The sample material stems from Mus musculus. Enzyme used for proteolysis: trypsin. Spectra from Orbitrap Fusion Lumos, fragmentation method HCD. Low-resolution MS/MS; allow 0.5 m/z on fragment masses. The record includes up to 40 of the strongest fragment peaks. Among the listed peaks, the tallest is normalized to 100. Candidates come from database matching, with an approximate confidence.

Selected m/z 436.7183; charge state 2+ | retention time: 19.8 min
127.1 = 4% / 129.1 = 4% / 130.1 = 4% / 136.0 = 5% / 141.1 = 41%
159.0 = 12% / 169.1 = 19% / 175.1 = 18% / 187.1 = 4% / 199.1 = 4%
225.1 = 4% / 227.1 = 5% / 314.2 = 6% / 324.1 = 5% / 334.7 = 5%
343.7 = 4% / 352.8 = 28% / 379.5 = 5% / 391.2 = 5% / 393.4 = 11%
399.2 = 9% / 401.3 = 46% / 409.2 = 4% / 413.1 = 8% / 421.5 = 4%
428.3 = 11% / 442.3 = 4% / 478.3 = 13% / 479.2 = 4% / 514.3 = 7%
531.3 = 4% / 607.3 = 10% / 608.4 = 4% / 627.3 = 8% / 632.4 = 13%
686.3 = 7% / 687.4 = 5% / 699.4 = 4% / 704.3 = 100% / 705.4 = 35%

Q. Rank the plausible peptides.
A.
  APPESLCR 99%

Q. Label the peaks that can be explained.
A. 141.1 (a2), 169.1 (b2), 175.1 (y1), 352.8 (y6²⁺), 391.2 (y3), 401.3 (y7²⁺), 478.3 (y4), 479.2 (y4 M+1), 607.3 (y5), 608.4 (y5 M+1), 686.3 (y6-H2O), 704.3 (y6), 705.4 (y6 M+1)